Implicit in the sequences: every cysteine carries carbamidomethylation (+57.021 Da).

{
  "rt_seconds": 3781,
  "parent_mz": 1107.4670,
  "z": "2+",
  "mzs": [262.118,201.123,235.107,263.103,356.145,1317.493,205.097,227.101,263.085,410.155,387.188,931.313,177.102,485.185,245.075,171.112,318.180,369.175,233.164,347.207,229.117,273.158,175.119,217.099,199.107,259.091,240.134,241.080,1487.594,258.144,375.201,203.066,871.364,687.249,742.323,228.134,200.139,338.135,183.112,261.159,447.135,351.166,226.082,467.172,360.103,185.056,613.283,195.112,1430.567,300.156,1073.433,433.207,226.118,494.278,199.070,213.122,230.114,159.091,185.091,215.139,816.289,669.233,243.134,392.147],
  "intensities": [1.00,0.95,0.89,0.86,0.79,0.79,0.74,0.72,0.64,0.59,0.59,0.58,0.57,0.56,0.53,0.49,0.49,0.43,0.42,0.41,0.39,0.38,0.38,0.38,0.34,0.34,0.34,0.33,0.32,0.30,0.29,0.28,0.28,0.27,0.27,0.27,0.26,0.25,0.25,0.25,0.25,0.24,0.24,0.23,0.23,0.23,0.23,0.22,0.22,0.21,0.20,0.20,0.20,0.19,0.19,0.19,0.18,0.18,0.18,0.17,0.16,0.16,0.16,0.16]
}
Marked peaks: 240.134 (b2-H2O), 245.075 (y2-H2O), 258.144 (b2), 262.118 (internal GFG), 263.085 (y2), 318.180 (internal IGF), 338.135 (internal EEP-H2O), 356.145 (internal EEP), 360.103 (internal DED), 369.175 (b3-H2O), 375.201 (internal IGFG), 387.188 (b3), 392.147 (y3-H2O), 410.155 (y3), 433.207 (internal DIGF), 447.135 (internal SDED), 485.185 (internal EEPE), 613.283 (b5), 687.249 (internal PEEESD), 742.323 (b6), 871.364 (b7), 1073.433 (b9), 1317.493 (b11), 1430.567 (b12), 1487.594 (b13)
Best hit: KEEPEEESDEDIGFGLFDE (high, 99%)
Calculated mass: 2212.9172 Da
Precursor error: +1.0 ppm
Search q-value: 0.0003

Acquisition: For digestion, trypsin was used. Spectra were acquired by HCD fragmentation.